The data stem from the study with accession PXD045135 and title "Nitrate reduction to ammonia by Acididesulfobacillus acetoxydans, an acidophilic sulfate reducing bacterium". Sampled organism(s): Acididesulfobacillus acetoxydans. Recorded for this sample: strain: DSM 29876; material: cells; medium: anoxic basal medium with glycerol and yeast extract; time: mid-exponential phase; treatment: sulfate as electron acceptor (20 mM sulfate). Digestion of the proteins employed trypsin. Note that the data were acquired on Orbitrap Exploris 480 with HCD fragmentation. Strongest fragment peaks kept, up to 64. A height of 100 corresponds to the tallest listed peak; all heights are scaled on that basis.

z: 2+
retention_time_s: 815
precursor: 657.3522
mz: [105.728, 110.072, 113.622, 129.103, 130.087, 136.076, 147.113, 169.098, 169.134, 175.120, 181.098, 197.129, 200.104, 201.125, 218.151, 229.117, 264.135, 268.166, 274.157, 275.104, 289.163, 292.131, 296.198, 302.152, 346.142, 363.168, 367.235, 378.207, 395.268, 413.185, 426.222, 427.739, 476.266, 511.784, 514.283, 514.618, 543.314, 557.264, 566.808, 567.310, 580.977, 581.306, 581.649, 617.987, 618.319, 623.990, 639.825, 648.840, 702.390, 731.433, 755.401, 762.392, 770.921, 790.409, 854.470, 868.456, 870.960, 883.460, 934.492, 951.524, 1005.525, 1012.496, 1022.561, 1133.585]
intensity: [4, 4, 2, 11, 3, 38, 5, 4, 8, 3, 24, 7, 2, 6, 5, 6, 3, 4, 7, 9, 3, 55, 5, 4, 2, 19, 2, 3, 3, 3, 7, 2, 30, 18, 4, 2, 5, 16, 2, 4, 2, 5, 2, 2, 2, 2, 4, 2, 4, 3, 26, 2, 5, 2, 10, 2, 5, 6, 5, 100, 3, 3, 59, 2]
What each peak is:
* 951.524 = y(8)
* 1022.561 = y(9)
* 292.131 = b(2)
* 136.076 = Y immonium
* 476.266 = y(8)(2+)
* 755.401 = y(6)
* 363.168 = b(3)
* 511.784 = y(9)(2+)
* 557.264 = y(4)
* 854.470 = y(7)
* 275.104 = b(2)-NH3
* 169.134 = PV-CO internal
* 426.222 = y(3)
* 197.129 = PV internal
* 296.198 = PVV internal
* 934.492 = y(8)-NH3
* 268.166 = APV internal
* 169.098 = AP internal
* 110.072 = H immonium
* 378.207 = y(6)(2+)
* 289.163 = y(2)
* 175.120 = y(1)
* 395.268 = PVVV internal
* 264.135 = a(2)
* 367.235 = APVV internal
* 200.104 = QA internal
* 346.142 = b(3)-NH3
* 1133.585 = y(10)-NH3
* 427.739 = y(7)(2+)
Match: YQAPVVVMHNR [probable, 90%]
Elemental formula: C58H92N18O15S
Calculated mass: 1312.6710 Da
Cleavages seen: 8 of 10
Protein match: Dihydropteroate synthase (DEACI_0549, A0A8S0Y1S9)
Protein's organism: Acididesulfobacillus acetoxydans